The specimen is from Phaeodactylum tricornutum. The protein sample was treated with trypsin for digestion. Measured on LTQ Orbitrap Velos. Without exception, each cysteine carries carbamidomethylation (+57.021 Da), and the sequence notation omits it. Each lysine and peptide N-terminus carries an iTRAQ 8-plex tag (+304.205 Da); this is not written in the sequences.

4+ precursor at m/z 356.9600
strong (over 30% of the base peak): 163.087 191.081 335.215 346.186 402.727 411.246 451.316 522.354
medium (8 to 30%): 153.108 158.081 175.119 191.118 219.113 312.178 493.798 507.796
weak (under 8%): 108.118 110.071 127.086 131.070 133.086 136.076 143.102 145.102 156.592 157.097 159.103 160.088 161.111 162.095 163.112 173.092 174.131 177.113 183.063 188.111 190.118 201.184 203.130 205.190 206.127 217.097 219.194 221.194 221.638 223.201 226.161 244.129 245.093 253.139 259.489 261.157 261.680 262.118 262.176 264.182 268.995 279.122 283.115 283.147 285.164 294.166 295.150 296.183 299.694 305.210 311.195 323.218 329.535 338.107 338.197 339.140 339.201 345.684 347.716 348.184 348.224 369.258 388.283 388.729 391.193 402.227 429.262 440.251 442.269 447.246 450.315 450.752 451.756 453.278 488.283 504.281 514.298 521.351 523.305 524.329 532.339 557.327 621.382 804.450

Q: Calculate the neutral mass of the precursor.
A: With 1.00728 as the proton mass, (m/z − 1.00728) × 4 = 1423.811 Da.

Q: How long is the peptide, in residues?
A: 9 amino acid residues.

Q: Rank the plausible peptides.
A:
1) DRDIPIVHR 98%

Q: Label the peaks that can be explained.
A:
110.071,immonium H
156.592,y(2)++
175.119,y(1)
206.127,y(3)++
294.166,y(2)-H2O
295.150,y(2)-NH3
305.210,cleaved tag
311.195,y(5)++
312.178,y(2)
346.186,b(3)++
402.727,b(4)++
411.246,y(3)
507.796,b(6)++
524.329,y(4)
557.327,b(7)++
621.382,y(5)
804.450,b(4)

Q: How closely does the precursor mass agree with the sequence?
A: The expected m/z is 356.9623, making the error -6.6 ppm.

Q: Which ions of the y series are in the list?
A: y1, y2, y3, y4 and y5.